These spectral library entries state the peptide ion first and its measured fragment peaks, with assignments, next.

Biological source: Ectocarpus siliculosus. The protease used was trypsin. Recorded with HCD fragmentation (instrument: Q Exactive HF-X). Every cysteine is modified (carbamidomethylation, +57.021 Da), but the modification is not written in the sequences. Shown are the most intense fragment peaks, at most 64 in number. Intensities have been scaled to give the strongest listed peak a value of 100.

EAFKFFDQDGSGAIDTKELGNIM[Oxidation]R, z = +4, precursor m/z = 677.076
215.139[7.2]
216.097[9.3] (internal SGA)
231.150[6.2]
243.133[11.3]
244.093[69.6]
244.164[7.6]
276.171[13.5]
312.155[7.3]
329.181[8.0] (internal SGAI)
342.093[6.6]
357.177[12.6]
437.253[11.2]
458.230[15.4]
538.272[6.7]
539.290[17.6] (y9++)
542.306[12.7] (y5-CH4SO+)
558.746[25.0]
564.805[6.2] (y10-CH4SO++)
566.294[13.8]
568.251[6.5]
587.299[13.9]
596.804[23.9] (y10++)
605.308[26.5] (b5-H2O+)
606.305[31.0] (y5+)
642.909[8.5]
649.303[8.0]
653.352[17.0] (y11++)
655.394[11.3]
667.340[42.0]
673.276[10.2]
685.378[16.9] (y13-CH4SO++)
686.343[6.5]
688.862[10.1] (y12++)
717.374[28.7] (y13++)
719.385[16.5] (y6+)
728.887[7.5] (y14-CH4SO++)
752.377[23.4] (b6-H2O+)
757.400[15.1] (y15-CH4SO++)
758.383[7.0]
760.891[12.9] (y14++)
780.425[33.5]
781.441[10.5]
784.431[17.8] (y7-CH4SO+)
786.356[9.4]
789.398[24.4] (y15++)
814.916[10.0] (y16-CH4SO++)
820.005[12.1]
837.914[8.8] (y16-H2O++)
846.918[14.3] (y16++)
848.429[27.4] (y7+)
867.403[19.5] (b7-H2O+)
884.410[6.8]
885.418[7.7] (b7+)
895.452[65.0]
915.398[18.6]
976.520[6.5] (y8+)
978.493[6.4]
996.499[100.0]
1019.423[8.3]
1077.566[7.9] (y9+)
1109.588[21.1]
1116.488[21.3]
1128.603[10.0] (y10-CH4SO+)
1192.594[9.4] (y10+)
Match confidence: secure

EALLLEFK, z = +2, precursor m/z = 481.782
70.066[5.6]
72.081[50.2]
81.071[25.3]
84.081[20.3] (Imm-K-NH3)
86.097[69.2] (Imm-L/I)
102.055[10.9] (a1+)
102.092[8.1]
114.566[7.4]
116.983[9.7]
120.081[26.0] (Imm-F)
123.117[78.4]
129.102[6.9] (y1-H2O+)
136.076[6.9]
143.094[43.6]
143.117[6.3]
145.050[16.7]
147.113[8.5] (y1+)
155.082[7.0]
157.134[13.2]
166.159[7.1]
171.113[6.5]
173.092[11.8] (a2+)
175.119[10.0]
184.133[23.7]
185.129[5.8]
199.181[7.0]
201.087[8.1] (b2+)
201.123[6.3]
202.107[100.0]
214.640[19.8]
216.123[10.9]
227.140[8.7]
228.123[6.0]
231.113[21.6]
243.145[5.9]
245.150[15.2]
249.123[24.9]
272.173[7.6]
277.118[7.4]
284.186[21.2]
284.517[9.4]
284.683[37.0]
294.181[21.1] (y2+)
300.155[8.3]
324.218[6.2]
325.724[6.1]
346.150[6.5]
358.175[6.9]
367.260[6.5]
384.736[9.2]
385.237[29.7]
405.212[7.2] (y3-H2O+)
423.224[6.4] (y3+)
426.274[6.1]
428.273[12.0]
442.750[15.4]
449.262[7.5]
485.286[15.9]
499.293[21.0]
534.811[49.1]
536.308[15.5] (y4+)
584.346[16.1]
639.358[6.0]
649.391[9.7] (y5+)
Match confidence: secure

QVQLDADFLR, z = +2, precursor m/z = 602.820
84.045[25.3] (Imm-Q-NH3)
84.081[40.3]
86.097[100.0] (Imm-L/I)
101.072[40.1] (a1+)
102.056[18.3]
110.072[26.9]
120.081[53.4] (Imm-F)
123.117[63.6]
129.102[61.0]
130.086[10.0]
136.076[41.8]
143.094[22.1]
143.118[9.5]
145.049[8.4]
147.113[14.9]
159.091[29.4]
166.159[8.9]
171.113[10.1]
175.119[65.7] (y1+)
182.129[34.4]
183.113[45.4]
184.133[19.4]
185.165[8.4]
197.128[11.4]
200.139[54.2] (a2+)
201.123[14.8]
202.107[85.4]
210.123[23.1] (b2-H2O+)
211.108[17.9] (b2-NH3+)
215.059[18.2]
215.139[9.9]
216.123[16.9]
228.135[25.8] (b2+)
233.129[9.3]
245.149[12.8]
284.187[23.5]
284.683[30.0]
325.722[11.1]
326.113[9.3]
338.182[12.9] (b3-H2O+)
339.166[43.0] (b3-NH3+)
346.150[11.5]
357.191[10.0]
360.164[21.7]
369.187[11.8]
383.134[11.9]
384.736[11.0]
426.273[8.2]
435.272[28.0] (y3+)
440.156[18.9]
480.251[13.5] (y8-H2O++)
485.287[22.2]
516.248[12.2]
550.304[13.0]
585.287[11.9]
593.815[42.1] (precursor-H2O++)
621.335[26.5] (y5+)
736.362[44.1] (y6+)
781.451[12.6]
781.954[14.0]
849.444[39.8] (y7+)
850.435[13.5]
960.482[13.5] (y8-NH3+)
977.504[43.6] (y8+)
Match confidence: secure

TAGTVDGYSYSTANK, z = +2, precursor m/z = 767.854
113.071[4.7]
122.825[4.0]
129.102[17.5] (y1-H2O+)
131.082[7.7] (internal GT-CO)
136.076[7.0] (Imm-Y)
145.097[65.3] (a2+)
147.113[10.0] (y1+)
159.077[19.0] (internal GT)
173.092[65.9] (b2+)
173.128[10.4] (internal TV-CO)
175.119[3.7]
201.124[9.6] (internal TV)
212.103[10.0] (b3-H2O+)
212.139[6.1]
226.118[4.3]
230.114[35.9] (b3+)
240.135[17.5]
244.129[6.6] (y2-NH3+)
261.156[19.2] (y2+)
283.176[4.0]
285.156[9.1]
286.138[5.3]
287.136[5.4] (internal TAN)
295.140[6.2]
303.167[7.6] (a4+)
311.171[4.1]
313.151[49.6] (b4-H2O+)
331.161[31.9] (b4+)
332.197[15.3] (y3+)
355.161[6.2]
367.198[4.1]
373.172[10.5] (internal GTVD)
384.225[11.7]
394.209[11.0]
402.237[5.1] (a5+)
412.221[25.5] (b5-H2O+)
430.234[5.0] (b5+)
433.241[16.3] (y4+)
509.230[3.8]
520.274[27.1] (y5+)
527.247[5.7] (b6-H2O+)
545.259[4.4] (b6+)
575.237[3.9]
584.262[4.0]
672.808[6.7] (y13-H2O++)
683.337[16.9] (y6+)
708.417[5.4]
750.344[5.0]
752.718[4.6]
753.369[3.7]
758.342[4.0]
758.848[7.0] (precursor-H2O++)
759.361[5.4]
770.369[44.0] (y7+)
890.460[5.1]
933.431[16.2] (y8+)
990.452[53.4] (y9+)
1087.466[6.3] (y10-H2O+)
1088.458[6.7] (y10-NH3+)
1105.479[100.0] (y10+)
1204.547[42.8] (y11+)
1305.597[8.0] (y12+)
1344.612[4.8] (y13-H2O+)
1362.620[26.5] (y13+)
Match confidence: secure